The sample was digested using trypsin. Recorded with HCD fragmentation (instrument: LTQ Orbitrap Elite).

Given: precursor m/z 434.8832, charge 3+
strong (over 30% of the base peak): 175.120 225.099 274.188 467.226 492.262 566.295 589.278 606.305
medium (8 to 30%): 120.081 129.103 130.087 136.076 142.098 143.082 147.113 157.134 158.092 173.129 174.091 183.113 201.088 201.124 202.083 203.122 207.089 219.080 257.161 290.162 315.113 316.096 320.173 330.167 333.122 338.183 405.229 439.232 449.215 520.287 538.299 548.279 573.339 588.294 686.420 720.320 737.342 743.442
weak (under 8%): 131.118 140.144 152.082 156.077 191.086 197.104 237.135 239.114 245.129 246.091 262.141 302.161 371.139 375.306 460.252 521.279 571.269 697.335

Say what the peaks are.
467.226 b4 | 606.305 y5 | 225.099 b2 | 175.120 y1 | 492.262 y4 | 566.295 b5 | 589.278 y5-NH3 | 274.188 y2 | 257.161 y2-NH3 | 338.183 b3 | 548.279 b5-H2O | 538.299 a5 | 405.229 y3 | 449.215 b4-H2O | 201.124 int. SL | 720.320 y6-NH3 | 439.232 a4 | 158.092 y1-NH3 | 737.342 y6 | 333.122 int. MNS | 320.173 b3-H2O | 202.083 int. NS | 588.294 y5-H2O | 173.129 int. SL-CO | 330.167 int. SLE | 207.089 b2-H2O | 183.113 int. SL-H2O | 315.113 int. MNS-H2O | 219.080 int. SM | 197.104 a2 | 246.091 int. MN | 191.086 int. SM-CO | 697.335 b6

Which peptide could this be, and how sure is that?
HSLEVMNSMVR (prob. 99%)